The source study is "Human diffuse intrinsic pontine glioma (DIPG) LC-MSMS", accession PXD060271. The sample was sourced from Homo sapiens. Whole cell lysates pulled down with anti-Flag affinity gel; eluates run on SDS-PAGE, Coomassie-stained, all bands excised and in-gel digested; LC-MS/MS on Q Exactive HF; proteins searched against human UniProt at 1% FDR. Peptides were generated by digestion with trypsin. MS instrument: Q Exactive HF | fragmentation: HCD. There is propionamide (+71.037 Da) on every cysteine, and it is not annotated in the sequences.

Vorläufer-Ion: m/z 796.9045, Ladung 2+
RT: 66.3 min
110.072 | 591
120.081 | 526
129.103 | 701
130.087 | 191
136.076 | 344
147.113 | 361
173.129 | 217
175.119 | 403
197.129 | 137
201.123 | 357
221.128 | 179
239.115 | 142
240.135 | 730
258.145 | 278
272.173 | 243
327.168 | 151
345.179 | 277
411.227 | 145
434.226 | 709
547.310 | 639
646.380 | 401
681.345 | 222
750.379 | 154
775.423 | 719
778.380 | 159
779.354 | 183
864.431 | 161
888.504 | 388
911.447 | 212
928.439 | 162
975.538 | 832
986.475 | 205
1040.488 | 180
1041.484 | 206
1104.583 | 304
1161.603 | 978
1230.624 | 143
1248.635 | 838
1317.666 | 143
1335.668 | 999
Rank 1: GSISSGESIEVLGTEK (confidence 0.99)
Modified residues: none
Molecular formula: C66H113N17O28
Calculated mass: 1591.7941 Da
Error: +0.2 ppm
Explained intensity: 69%
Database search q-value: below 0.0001
Species: Homo sapiens
Observed mass: 1591.794 Da
Residues the ladder does not order: G1-I3, G13-T14
Marked peaks: y1-H2O 129.103 | y1-NH3 130.087 | y1 147.113 | internal SI-CO 173.129 | internal SI 201.123 | b3-H2O 240.135 | b3 258.145 | b4-H2O 327.168 | b4 345.179 | y4 434.226 | y5 547.310 | y6 646.380 | y7 775.423 | y8 888.504 | y9 975.538 | y10 1104.583 | y11 1161.603 | y12-H2O 1230.624 | y12 1248.635 | b14 1317.666 | y13 1335.668